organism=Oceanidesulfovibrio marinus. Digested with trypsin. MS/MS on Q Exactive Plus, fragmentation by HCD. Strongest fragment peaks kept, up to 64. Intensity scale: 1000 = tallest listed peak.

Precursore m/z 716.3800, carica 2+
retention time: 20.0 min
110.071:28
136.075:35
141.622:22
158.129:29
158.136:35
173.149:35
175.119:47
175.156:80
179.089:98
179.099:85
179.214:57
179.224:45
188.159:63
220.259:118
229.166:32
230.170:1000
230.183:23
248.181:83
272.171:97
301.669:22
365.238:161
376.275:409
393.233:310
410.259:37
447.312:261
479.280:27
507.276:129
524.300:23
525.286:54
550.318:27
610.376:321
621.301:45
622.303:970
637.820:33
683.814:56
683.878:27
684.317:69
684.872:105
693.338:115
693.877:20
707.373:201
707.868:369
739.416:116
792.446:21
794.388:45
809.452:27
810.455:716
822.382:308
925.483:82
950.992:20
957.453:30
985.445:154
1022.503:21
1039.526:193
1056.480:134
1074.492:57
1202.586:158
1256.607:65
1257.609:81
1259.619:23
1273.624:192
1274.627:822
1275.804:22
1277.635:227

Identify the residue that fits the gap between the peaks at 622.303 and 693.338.
The gap amounts to 71.035; the matching residue is alanine (A) at residue mass 71.037.

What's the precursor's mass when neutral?
The calculation (m/z − 1.00728) × 2 returns 1430.745 Da.

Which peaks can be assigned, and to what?
136.075 (imm(Y)), 230.170 (whole tag), 365.238 (a(1)), 376.275 (y(1)), 393.233 (b(1)), 447.312 (y(2)), 479.280 (a(2)), 507.276 (b(2)), 610.376 (y(3)), 622.303 (b(3)), 693.338 (b(4)), 707.373 (prec-H2O++), 707.868 (prec-NH3++), 739.416 (y(4)), 792.446 (y(5)-H2O), 794.388 (a(5)), 810.455 (y(5)), 822.382 (b(5)), 925.483 (y(6)), 957.453 (a(6)), 985.445 (b(6)), 1022.503 (y(7)-NH3), 1039.526 (y(7)), 1056.480 (b(7))

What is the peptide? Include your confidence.
[TMT6plex]-YNDAEYAK[TMT6plex] (confidence 99%)